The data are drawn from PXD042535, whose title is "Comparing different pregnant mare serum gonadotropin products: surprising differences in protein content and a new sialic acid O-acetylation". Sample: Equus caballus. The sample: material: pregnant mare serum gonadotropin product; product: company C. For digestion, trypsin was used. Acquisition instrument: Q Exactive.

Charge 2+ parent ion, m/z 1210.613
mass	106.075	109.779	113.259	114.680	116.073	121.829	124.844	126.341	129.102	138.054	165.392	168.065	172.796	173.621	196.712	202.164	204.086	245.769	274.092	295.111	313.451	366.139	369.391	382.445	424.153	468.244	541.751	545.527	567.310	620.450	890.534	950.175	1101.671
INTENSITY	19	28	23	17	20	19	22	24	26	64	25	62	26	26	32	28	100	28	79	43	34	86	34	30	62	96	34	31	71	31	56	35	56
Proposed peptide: MYEYSINYGQAPLPLLVGYTK - probable
Modified residues: none
Species: Equus caballus
Precursor neutral mass: 2419.211 Da
Order taken from the database: M1-Y2, Y4-L13, P14-L16, G18-K21
Assigned peaks: 129.102 (y1-H2O) | 295.111 (b2) | 424.153 (b3) | 468.244 (y4) | 567.310 (y5) | 890.534 (y8)